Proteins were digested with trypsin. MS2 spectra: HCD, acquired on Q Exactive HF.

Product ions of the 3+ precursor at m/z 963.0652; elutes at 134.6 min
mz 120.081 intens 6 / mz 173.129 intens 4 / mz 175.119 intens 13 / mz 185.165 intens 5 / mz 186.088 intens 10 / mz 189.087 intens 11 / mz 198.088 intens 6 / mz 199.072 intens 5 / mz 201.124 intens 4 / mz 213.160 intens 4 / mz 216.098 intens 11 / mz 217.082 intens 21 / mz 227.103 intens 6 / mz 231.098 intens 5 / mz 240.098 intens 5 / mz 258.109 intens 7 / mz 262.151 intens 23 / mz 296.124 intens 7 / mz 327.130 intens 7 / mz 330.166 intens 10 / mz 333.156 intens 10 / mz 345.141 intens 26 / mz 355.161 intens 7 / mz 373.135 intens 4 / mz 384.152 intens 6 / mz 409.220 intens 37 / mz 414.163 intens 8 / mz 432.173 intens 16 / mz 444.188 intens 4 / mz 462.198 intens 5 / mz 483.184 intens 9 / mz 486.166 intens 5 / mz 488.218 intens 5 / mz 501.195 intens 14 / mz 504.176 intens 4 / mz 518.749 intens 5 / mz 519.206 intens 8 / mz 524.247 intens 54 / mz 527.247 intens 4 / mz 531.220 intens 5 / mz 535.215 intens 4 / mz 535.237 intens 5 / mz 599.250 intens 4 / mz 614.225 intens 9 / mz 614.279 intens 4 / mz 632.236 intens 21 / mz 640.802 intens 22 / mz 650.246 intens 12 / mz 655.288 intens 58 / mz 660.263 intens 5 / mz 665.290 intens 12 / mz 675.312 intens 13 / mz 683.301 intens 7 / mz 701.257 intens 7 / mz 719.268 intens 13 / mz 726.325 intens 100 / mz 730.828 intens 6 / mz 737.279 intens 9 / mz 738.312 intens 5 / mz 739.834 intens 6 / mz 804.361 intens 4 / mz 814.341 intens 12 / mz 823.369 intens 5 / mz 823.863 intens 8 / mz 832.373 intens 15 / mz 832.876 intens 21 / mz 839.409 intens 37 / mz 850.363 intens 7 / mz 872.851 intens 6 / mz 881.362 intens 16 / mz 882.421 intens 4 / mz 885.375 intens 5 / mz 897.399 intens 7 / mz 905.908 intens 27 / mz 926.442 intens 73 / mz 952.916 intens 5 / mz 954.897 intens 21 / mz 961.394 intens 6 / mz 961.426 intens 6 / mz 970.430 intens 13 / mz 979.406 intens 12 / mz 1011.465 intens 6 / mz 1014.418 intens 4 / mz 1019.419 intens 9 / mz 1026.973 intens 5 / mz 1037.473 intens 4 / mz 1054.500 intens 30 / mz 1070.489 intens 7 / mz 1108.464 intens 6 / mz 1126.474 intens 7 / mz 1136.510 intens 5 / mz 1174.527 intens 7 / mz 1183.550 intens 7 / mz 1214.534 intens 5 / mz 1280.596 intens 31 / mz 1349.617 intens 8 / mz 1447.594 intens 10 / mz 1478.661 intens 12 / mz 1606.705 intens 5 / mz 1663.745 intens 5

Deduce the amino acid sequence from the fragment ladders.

Given a precursor m/z of 963.0652 and a charge of 3+, the neutral mass equals 2886.174 Da.

y-ion ladder, read starting at the C-terminus, from H2O plus a proton (19.018):
y1 175.119: +156.101 = R
y2 262.151: +87.032 = S
y3 409.220: +147.069 = F
y4 524.247: +115.027 = D
y5 655.288: +131.041 = M
y6 726.325: +71.037 = A
y7 839.409: +113.084 = L/I
y8 926.442: +87.033 = S
y9 1054.500: +128.058 = Q
y10 1183.550: +129.050 = E
y11 1280.596: +97.046 = P
y12 1447.594: +166.998 = S(+79.97)
MH+ exceeds the last y ion by 1439.59, corresponding to an open gap

b ions in order from the N-terminus, measured from a proton (1.007):
b2 217.082: +216.075 = tentatively D + T, or E + S, order unknown
b3 345.141: +128.059 = Q
b4 432.173: +87.032 = S
b5 519.206: +87.033 = S
b6 650.246: +131.040 = M
b7 737.279: +87.033 = S
b8 850.363: +113.084 = L/I
b9 979.406: +129.043 = E
b10 1126.474: +147.068 = F

Given the precursor mass, the b ion at 1126.474 and the y ion at 1447.594 break bonds that are 314.12 apart: tentatively Q + W, order unknown

The steps fix {216.075}QSSMSLEF{314.12}S(ph)PEQSLAMDFSR, where a mass stands for residues that they leave open. Read L as L or I.

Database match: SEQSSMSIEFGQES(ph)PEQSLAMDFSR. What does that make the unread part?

Gap 216.075 -> SE (216.075)
Gap 314.12 -> GQE (314.123)
The peptide's calculated mass is 2886.173 Da.

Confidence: near certain, 99%
Assignments: 175.119 is y1+; 262.151 is y2+; 409.220 is y3+; 524.247 is y4+; 655.288 is y5+; 726.325 is y6+; 839.409 is y7+; 926.442 is y8+; 1054.500 is y9+; 1183.550 is y10+; 1280.596 is y11+; 640.802 is y11++; 1447.594 is y12+; 881.362 is y15++; 954.897 is y16++; 1019.419 is y17++; 217.082 is b2+; 345.141 is b3+; 432.173 is b4+; 519.206 is b5+; 650.246 is b6+; 737.279 is b7+; 850.363 is b8+; 979.406 is b9+; 1126.474 is b10+; 1037.473 is y9-NH3+; 518.749 is y9-H2O++; 1349.617 is y12-H3PO4+; 675.312 is y12-H3PO4++; 1478.661 is y13-H3PO4+; 739.834 is y13-H3PO4++; 1606.705 is y14-H3PO4+; 1663.745 is y15-H3PO4+; 832.373 is y15-H3PO4++; 872.851 is y15-NH3++; 905.908 is y16-H3PO4++; 970.430 is y17-H3PO4++; 1026.973 is y18-H3PO4++; 1070.489 is y19-H3PO4++; 199.072 is b2-H2O+; 327.130 is b3-H2O+; 414.163 is b4-H2O+; 501.195 is b5-H2O+; 632.236 is b6-H2O+; 719.268 is b7-H2O+; 961.394 is b9-H2O+; 1108.464 is b10-H2O+; 189.087 is a2+; 173.129 is SI-CO internal; 186.088 is GQ internal; 198.088 is QS-H2O internal; 201.124 is SI internal; 216.098 is QS internal; 227.103 is PE internal; 240.098 is EQ-H2O internal; 258.109 is EQ internal; 330.166 is SIE internal; 333.156 is FGQ internal; 355.161 is PEQ internal; 462.198 is EFGQ internal; 120.081 is imm F; 832.876 is y15-H3PO4++ iso1